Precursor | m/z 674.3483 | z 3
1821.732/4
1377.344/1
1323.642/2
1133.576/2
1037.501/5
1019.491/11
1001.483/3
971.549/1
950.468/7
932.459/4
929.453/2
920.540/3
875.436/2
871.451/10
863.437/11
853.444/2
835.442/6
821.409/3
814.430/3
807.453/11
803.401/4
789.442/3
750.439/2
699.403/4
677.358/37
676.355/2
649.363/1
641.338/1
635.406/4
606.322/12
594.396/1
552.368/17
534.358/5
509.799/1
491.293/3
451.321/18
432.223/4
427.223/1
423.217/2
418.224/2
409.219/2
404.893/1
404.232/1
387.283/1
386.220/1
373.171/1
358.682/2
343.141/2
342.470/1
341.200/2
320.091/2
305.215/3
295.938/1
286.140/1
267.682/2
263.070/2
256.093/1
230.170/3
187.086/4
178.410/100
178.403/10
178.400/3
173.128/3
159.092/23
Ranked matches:
* (tmtpro)-WDAWSSLGDM(ox)TK(tmtpro) - 99%
Modified residues: a TMTpro tag on the N-terminus, oxidation on M10 and a TMTpro tag on K12
Chemical formula: C78[13C]14H139N17[15N]4O27S
Error: +0.5 ppm
From protein: Acyl-CoA-binding domain-containing protein 5 (ACBD5, Q5T8D3)
Measured neutral mass: 2020.023 Da
Order taken from the database: none
Fragment matches:
Imm-W	159.092
int(DM(ox))	263.070
y2-H2O^2	267.682
int(LGD)	286.140
tag ion	305.215
int(GDM(ox))	320.091
y3-H2O^2	341.200
int(SLGD)	373.171
y5-H2O^2	427.223
y1	451.321
b1	491.293
y2-H2O	534.358
y2	552.368
b2	606.322
y3-CH4SO	635.406
a3	649.363
b3	677.358
y3	699.403
y5-CH4SO	807.453
y4	814.430
a4	835.442
y5-H2O	853.444
b4	863.437
y5	871.451
y6-CH4SO	920.540
b5-H2O	932.459
b5	950.468
b6-H2O	1019.491
b6	1037.501

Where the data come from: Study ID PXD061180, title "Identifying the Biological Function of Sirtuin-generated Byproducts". The origin of the sample is Homo sapiens. Sample details: strain: HCT116; material: cell lysate; extract: soluble fraction after 48-58 °C heat gradient; multiplexed treatments: water control, O-acetyl-ADP-ribose, ADP-ribose, nicotinamide, NAD, AMP (1 mM each). Proteins were subjected to digestion with trypsin. MS instrument: Orbitrap Fusion Lumos | fragmentation: HCD.